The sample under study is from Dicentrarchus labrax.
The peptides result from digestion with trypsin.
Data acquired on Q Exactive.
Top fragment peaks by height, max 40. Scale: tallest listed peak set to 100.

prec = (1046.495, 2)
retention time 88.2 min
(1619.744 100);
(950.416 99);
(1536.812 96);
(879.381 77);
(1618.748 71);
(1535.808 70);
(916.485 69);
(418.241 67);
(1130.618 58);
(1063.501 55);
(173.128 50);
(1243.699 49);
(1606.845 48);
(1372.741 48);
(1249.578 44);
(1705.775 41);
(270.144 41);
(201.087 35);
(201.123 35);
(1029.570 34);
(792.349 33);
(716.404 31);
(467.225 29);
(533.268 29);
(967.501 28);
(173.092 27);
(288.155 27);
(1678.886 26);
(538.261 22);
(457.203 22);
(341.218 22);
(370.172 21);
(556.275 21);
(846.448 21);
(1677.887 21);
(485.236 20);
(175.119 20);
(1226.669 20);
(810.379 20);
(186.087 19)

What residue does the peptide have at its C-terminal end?
Arginine, written R.

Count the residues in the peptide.
21 residues in total.

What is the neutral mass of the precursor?
M = (m/z − 1.00728) × 2 = 2090.975 Da.

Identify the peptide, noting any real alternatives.
SISVSPSGQWLASGSDDGSVR
Posterior probability: 90%
Lower-ranked matches: n/a

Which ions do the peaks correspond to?
173.128 is a2; 175.119 is y1; 186.087 is int GQ; 201.123 is b2; 270.144 is b3-H2O; 288.155 is b3; 370.172 is int PSGQ; 418.241 is y4; 533.268 is y5; 792.349 is y8; 879.381 is y9; 950.416 is y10; 1063.501 is y11; 1249.578 is y12; 1618.748 is y16; 1619.744 is y16 M+1; 1705.775 is y17
Looks chimeric with: EAVNAAYELTLAEGNRLEK (2+), giving 201.087 is b2; 485.236 is b5; 556.275 is b6; 716.404 is y6; 916.485 is y8; 1029.570 is y9; 1130.618 is y10; 1243.699 is y11; 1372.741 is y12; 1535.808 is y13; 1606.845 is y14; 1677.887 is y15